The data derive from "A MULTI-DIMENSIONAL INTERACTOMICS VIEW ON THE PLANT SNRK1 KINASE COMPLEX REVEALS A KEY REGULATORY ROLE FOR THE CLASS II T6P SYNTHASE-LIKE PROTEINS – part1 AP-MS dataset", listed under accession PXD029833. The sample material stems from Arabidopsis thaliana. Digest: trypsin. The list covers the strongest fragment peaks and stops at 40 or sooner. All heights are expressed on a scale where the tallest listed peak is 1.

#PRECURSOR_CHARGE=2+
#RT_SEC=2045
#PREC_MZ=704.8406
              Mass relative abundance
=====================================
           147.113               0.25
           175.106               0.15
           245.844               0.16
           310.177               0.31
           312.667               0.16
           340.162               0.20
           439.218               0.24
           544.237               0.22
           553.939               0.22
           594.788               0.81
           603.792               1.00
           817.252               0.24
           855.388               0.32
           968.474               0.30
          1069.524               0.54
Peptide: TTHTITWEEYK (0.90); alternatively TTHTLTWEEYK (0.10)
Modifications: none | Chemical formula: C64H93N15O21 | Precursor mass error: -0.3 ppm | Matched intensity: 80% | Order not shown by the fragments: T6-E8
Marked peaks for the leading candidate: y1 = 147.113 | y2 = 310.177 | y3 = 439.218 | y6 = 855.388 | y7 = 968.474 | y8 = 1069.524 | y9 2+ = 603.792 | b3 = 340.162 | y9-H2O 2+ = 594.788 | a2 = 175.106